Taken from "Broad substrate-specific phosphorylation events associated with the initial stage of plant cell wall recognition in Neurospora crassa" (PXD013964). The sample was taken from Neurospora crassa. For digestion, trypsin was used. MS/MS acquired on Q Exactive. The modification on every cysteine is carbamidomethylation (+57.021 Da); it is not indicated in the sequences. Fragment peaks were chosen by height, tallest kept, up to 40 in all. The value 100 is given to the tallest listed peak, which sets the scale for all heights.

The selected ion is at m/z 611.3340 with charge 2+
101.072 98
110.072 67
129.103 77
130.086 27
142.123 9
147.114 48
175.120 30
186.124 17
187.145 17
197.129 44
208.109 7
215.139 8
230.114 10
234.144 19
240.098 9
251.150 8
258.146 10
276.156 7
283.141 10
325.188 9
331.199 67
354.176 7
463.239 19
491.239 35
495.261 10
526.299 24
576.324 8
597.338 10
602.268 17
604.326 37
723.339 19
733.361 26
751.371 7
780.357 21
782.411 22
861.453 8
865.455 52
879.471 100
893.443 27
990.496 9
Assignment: LTQPGQAHLEK
Posterior probability: 99%
Theoretical neutral mass: 1220.6513 Da
Mass error: +1.7 ppm
Intensity explained: 65%
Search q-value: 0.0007
Measured neutral mass: 1220.653 Da
Residues the ladder does not order: L1-T2, G5-Q6, H8-L9
Marked peaks: [(147.114, "y1"), (276.156, "y2"), (526.299, "y4"), (597.338, "y5"), (782.411, "y7"), (879.471, "y8"), (215.139, "b2"), (129.103, "y1-H2O"), (130.086, "y1-NH3"), (258.146, "y2-H2O"), (861.453, "y8-H2O"), (990.496, "y9-NH3"), (495.261, "y9-H2O(2+)"), (197.129, "b2-H2O"), (325.188, "b3-H2O"), (187.145, "a2"), (283.141, "internal QPG"), (354.176, "internal PGQA"), (491.239, "internal PGQAH"), (604.326, "internal PGQAHL"), (101.072, "Imm-Q"), (110.072, "Imm-H")]